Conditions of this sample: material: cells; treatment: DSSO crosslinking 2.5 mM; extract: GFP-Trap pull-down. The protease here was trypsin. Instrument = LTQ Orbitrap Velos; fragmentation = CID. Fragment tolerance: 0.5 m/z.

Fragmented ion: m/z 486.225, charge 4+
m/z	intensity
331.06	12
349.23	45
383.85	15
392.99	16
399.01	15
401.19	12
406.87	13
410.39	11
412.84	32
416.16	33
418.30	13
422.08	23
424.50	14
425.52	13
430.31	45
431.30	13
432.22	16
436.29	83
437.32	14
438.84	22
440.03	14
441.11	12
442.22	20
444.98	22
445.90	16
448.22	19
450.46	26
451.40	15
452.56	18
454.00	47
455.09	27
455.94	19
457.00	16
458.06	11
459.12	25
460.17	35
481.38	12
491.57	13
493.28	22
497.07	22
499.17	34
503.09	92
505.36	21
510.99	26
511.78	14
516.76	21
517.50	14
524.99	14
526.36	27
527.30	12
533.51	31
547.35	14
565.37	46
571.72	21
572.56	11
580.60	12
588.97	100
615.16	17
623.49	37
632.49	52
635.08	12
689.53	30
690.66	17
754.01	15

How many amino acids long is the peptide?
It contains 17 residues.

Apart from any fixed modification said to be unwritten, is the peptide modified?
No, nothing to report.

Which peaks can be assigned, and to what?
588.97: b10^2
503.09: b13^3
436.29: y4
632.49: b11^2
565.37: y5
430.31: b4
349.23: y3
460.17: b12^3
689.53: b12^2
754.01: b13^2
437.32: y4 13C
524.99: b9^2
431.30: b4 13C

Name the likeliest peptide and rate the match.
KVSDPYKDDQSNESSSR
Match confidence: 99%

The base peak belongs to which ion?
The peak at m/z 588.97 is the ion b10^2, which here means the first 10 residues (KVSDPYKDDQ), charge 2+.

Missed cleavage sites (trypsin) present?
2, C-terminal to K1 and K7.